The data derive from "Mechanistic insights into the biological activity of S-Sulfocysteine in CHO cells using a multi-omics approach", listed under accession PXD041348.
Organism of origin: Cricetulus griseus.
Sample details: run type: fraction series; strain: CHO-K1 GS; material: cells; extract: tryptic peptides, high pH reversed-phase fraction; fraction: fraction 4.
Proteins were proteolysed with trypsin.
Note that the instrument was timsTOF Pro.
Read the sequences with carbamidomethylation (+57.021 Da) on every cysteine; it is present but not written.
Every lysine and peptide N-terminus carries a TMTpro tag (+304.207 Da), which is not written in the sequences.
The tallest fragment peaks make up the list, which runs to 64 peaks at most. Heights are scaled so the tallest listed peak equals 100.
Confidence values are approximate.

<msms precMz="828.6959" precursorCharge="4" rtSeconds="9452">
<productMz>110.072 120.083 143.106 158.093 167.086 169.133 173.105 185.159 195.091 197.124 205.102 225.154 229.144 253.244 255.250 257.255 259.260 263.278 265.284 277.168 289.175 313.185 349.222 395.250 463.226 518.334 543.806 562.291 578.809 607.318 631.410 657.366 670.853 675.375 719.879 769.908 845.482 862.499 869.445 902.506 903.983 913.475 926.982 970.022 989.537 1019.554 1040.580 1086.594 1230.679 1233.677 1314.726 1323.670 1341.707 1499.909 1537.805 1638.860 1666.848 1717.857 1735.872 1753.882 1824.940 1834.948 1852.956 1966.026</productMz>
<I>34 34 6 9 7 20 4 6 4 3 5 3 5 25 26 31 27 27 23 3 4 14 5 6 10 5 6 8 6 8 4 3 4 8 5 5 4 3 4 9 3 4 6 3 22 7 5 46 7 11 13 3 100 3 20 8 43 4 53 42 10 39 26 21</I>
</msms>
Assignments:
- 463.23: y_5+
- 562.29: y_6+ +V
- 675.38: y_7+ +L
- 845.48: y_9+ +GL
- 902.51: y_10+ +G
- 989.54: y_11+ +S
- 1086.59: y_12+ +P
- 543.81: y_12++
- 1233.68: y_13+ +F
- 518.33: b_2+ +NV
- 631.41: b_3+ +L
- 1019.55: b_6+ +CVE
- 578.81: b_7++ +H
- 607.32: b_8++ +G
- 1341.71: b_9+ +Q
- 719.88: b_10++ +P
- 1537.81: b_11+ +V
- 1666.85: b_12+ +E
- 1753.88: b_13+ +S
- 1852.96: b_14+ +V
- 926.98: b_14++
- 1966.03: b_15+ +L
- 158.09: y_1-NH3+
- 657.37: y_7-H2O+
- 1323.67: b_9-H2O+
- 1735.87: b_13-H2O+
- 1834.95: b_14-H2O+
- 1638.86: a_12+
- 110.07: H immonium
- 120.08: F immonium
Proposed peptides:
#1 NVLCVEHGQPVESVLLFPSGGLLVSSGGR: secure, 99%
Modified residues: only the fixed ones | Calculated monoisotopic mass: 3310.7668 Da | Error: -3.7 ppm | Matched intensity: 65% | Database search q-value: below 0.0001 | Order taken from the database: N1-V2, C4-E6, G21-L22, S25-R29